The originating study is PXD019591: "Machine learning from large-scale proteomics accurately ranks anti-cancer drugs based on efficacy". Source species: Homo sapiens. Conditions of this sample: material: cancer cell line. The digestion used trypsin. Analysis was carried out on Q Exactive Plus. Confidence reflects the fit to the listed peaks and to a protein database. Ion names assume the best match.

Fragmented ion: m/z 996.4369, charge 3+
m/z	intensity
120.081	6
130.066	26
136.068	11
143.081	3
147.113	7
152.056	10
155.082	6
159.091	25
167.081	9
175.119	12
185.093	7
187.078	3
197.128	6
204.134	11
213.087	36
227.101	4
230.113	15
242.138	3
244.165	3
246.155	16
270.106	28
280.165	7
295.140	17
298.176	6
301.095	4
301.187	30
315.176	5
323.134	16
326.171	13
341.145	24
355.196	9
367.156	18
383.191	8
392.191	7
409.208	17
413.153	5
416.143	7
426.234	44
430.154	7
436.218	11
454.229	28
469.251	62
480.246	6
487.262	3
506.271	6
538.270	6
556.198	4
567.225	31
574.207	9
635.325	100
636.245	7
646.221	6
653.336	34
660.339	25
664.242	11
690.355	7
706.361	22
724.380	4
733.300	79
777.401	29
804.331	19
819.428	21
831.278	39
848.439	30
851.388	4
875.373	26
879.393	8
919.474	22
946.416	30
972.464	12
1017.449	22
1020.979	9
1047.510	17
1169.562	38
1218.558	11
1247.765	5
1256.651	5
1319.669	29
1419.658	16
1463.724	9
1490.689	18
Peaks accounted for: 175.119 (y1 +R); 246.155 (y2 +A); 413.153 (y3 +S[+79.9663]); 567.225 (y5 +PG); 831.278 (y7 +PS[+79.9663]); 416.143 (y7++); 341.145 (b4); 454.229 (b5 +L); 848.439 (b9); 1256.651 (b13); 972.464 (b19++); 315.176 (y3-H3PO4); 469.251 (y5-H3PO4); 636.245 (y6-H3PO4); 733.300 (y7-H3PO4); 367.156 (y7-H3PO4++); 804.331 (y8-H3PO4); 875.373 (y9-H3PO4); 946.416 (y10-H3PO4); 1017.449 (y11-H3PO4); 1218.558 (y24-H3PO4++); 323.134 (b4-H2O); 436.218 (b5-H2O); 426.234 (a5); 270.106 (GPD internal); 280.165 (LPS-H2O internal); 298.176 (LPS internal); 326.171 (PDL internal); 383.191 (GPDL internal); 506.271 (PSHAL internal); 159.091 (imm(W))
Candidates, best first:
#1 AGPDLPSLPSHALEDEGWAAAAPS[+79.9663]PGS[+79.9663]AR (prob. 99%)
Calculated monoisotopic mass: 2986.2899 Da
Precursor mass error: -0.4 ppm
Matched intensity: 48%
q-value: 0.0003
Protein match: Cdc42 effector protein 4 (CDC42EP4, Q9H3Q1)
Taxon: Homo sapiens